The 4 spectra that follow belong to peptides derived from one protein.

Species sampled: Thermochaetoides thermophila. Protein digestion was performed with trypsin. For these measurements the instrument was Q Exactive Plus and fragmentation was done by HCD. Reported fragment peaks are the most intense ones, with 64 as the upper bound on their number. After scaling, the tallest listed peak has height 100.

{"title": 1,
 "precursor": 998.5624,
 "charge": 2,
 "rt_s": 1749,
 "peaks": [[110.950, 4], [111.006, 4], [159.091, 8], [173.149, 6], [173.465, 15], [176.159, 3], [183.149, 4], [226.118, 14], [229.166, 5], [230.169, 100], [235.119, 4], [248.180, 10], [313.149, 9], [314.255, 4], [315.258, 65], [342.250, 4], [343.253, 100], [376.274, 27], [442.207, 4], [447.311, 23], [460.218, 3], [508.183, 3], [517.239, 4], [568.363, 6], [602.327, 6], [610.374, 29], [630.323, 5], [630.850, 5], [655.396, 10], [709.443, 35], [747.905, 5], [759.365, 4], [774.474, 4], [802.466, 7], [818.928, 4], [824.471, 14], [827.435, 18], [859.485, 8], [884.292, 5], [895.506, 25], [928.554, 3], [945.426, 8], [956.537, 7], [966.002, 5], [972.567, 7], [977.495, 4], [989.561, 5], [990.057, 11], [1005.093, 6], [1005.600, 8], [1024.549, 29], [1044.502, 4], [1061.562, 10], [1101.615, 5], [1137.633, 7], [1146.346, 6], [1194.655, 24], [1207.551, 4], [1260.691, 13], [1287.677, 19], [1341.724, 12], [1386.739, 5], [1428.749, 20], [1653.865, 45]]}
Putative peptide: [TMT6plex]-IPQSFGIEADVYAK[TMT6plex] (confident, 99%)
Peaks accounted for: 226.12 is internal PQ, 230.17 is whole tag, 313.15 is internal PQS, 315.26 is a1, 343.25 is b1, 376.27 is y1, 447.31 is y2, 460.22 is internal PQSF, 517.24 is internal PQSFG, 568.36 is b3, 610.37 is y3, 630.32 is internal PQSFGI, 655.40 is b4, 709.44 is y4, 774.47 is a5, 802.47 is b5, 818.93 is y13-17(2+), 824.47 is y5, 827.44 is y13(2+), 859.49 is b6, 895.51 is y6, 972.57 is b7, 989.56 is precursor-18(2+), 990.06 is precursor-18(2+)+i, 1024.55 is y7, 1101.62 is b8, 1137.63 is y8, 1194.66 is y9, 1287.68 is b10, 1341.72 is y10, 1386.74 is b11, 1428.75 is y11, 1653.87 is y13

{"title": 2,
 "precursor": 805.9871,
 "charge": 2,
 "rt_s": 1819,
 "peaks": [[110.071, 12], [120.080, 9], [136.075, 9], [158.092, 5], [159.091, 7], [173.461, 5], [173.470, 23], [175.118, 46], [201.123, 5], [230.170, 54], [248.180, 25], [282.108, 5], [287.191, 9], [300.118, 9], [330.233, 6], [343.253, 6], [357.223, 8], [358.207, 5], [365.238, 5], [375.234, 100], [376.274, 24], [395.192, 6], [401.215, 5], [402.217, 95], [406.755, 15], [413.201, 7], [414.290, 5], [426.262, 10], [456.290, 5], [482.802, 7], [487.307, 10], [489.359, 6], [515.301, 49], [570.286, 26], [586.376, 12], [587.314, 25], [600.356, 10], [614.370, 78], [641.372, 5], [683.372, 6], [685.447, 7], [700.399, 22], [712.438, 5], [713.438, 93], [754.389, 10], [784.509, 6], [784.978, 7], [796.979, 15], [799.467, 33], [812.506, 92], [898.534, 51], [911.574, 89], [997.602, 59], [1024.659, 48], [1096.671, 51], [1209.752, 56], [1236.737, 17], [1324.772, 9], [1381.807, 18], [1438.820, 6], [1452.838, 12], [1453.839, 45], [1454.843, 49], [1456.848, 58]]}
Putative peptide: [TMT6plex]-GDIVVVVLPDSIR (confident, 99%)
Peaks accounted for: 158.09 is y1-17, 175.12 is y1, 201.12 is internal SI, 230.17 is whole tag, 282.11 is internal PDS-18, 287.19 is b1, 300.12 is internal PDS, 357.22 is y3-18, 358.21 is y3-17, 375.23 is y3, 402.22 is b2, 413.20 is internal LPDS, 487.31 is a3, 515.30 is b3, 570.29 is y5-17, 586.38 is a4, 587.31 is y5, 614.37 is b4, 683.37 is y6-17, 685.45 is a5, 700.40 is y6, 713.44 is b5, 784.51 is a6, 796.98 is precursor-18(2+), 799.47 is y7, 812.51 is b6, 898.53 is y8, 911.57 is b7, 997.60 is y9, 1024.66 is b8, 1096.67 is y10, 1209.75 is y11, 1236.74 is b10, 1324.77 is y12

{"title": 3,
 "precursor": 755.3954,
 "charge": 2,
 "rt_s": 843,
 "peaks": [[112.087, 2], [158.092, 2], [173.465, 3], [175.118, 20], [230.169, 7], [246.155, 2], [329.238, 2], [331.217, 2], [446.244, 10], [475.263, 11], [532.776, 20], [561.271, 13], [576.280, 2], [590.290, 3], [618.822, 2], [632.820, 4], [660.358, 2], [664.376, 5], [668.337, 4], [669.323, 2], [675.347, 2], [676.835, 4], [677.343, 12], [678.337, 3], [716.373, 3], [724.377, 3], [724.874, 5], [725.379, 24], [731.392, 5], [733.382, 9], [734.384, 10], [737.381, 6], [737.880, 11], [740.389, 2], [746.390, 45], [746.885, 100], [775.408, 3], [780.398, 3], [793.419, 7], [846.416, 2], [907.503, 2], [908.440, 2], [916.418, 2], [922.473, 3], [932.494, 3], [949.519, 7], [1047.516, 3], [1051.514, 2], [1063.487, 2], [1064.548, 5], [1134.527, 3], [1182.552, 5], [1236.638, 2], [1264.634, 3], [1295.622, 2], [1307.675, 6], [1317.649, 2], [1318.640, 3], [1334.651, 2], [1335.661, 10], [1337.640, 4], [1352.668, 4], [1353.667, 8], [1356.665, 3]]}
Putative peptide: [TMT6plex]-TDDRESFALAR (confident, 99%)
Peaks accounted for: 112.09 is immonium R-17, 158.09 is y1-17, 175.12 is y1, 230.17 is whole tag, 246.16 is y2, 331.22 is b1, 446.24 is b2, 475.26 is y8(2+), 532.78 is y9(2+), 561.27 is b3, 576.28 is b8(2+), 590.29 is y10(2+), 632.82 is b9(2+), 664.38 is y6, 668.34 is b10(2+), 746.39 is precursor-18(2+), 746.89 is precursor-17(2+), 775.41 is y7-18, 793.42 is y7, 846.42 is b5, 916.42 is b6-17, 932.49 is y8-17, 949.52 is y8, 1047.52 is y9-17, 1063.49 is b7-17, 1064.55 is y9, 1134.53 is b8-17, 1236.64 is a9, 1264.63 is b9, 1307.68 is a10, 1317.65 is b10-18, 1318.64 is b10-17, 1335.66 is b10
Probably co-isolated: [TMT6plex]-VMEAAPPEQGPR [z=2] - 660.36 is b4, 731.39 is b5, 780.40 is y7, 922.47 is y9, 1051.51 is y10, 1182.55 is y11

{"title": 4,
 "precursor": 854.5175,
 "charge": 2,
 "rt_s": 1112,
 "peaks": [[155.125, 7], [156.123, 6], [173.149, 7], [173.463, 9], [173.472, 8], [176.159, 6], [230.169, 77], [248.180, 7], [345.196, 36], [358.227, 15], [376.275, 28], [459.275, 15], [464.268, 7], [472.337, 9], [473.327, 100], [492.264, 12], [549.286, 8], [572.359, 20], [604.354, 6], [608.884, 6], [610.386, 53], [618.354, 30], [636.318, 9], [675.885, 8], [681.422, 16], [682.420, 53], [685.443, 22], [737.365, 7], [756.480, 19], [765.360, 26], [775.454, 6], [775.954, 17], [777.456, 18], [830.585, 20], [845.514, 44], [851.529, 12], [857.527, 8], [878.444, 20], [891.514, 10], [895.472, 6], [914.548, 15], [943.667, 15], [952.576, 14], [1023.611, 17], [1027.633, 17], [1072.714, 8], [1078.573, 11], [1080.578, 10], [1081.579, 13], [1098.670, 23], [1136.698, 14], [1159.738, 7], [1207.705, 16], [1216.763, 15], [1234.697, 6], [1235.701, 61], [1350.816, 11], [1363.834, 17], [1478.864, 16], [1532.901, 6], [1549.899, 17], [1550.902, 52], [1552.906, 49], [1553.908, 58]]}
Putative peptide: [TMT6plex]-DFGSELK[TMT6plex]PK[TMT6plex] (confident, 99%)
Peaks accounted for: 230.17 is whole tag, 345.20 is b1, 376.28 is y1, 464.27 is a2, 472.34 is y4(2+), 473.33 is y2, 492.26 is b2, 549.29 is b3, 608.88 is y7(2+), 618.35 is b7(2+), 636.32 is b4, 682.42 is y8(2+), 737.37 is a5, 765.36 is b5, 830.59 is y3, 845.51 is precursor-18(2+), 878.44 is b6, 943.67 is y4, 1072.71 is y5, 1159.74 is y6, 1207.71 is a7, 1216.76 is y7, 1235.70 is b7, 1363.83 is y8
Probably co-isolated: [TMT6plex]-QTILATGIAPHK[TMT6plex] [z=2] - 459.28 is b2, 572.36 is b3, 610.39 is y3, 681.42 is y4, 685.44 is b4, 756.48 is b5, 851.53 is y6, 857.53 is b6, 914.55 is b7, 952.58 is y7, 1023.61 is y8, 1027.63 is b8, 1098.67 is b9, 1136.70 is y9

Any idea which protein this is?
Cystathionine beta-synthase (CTHT_0022050, G0S402, Chaetomium thermophilum).

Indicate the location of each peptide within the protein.
IPQSFGIEADVYAK (40-53), TDDRESFALAR (272-282), GDIVVVVLPDSIR (315-327), DFGSELKPK (458-466).

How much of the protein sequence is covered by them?
Coverage: 47 of 532 residues, 9%.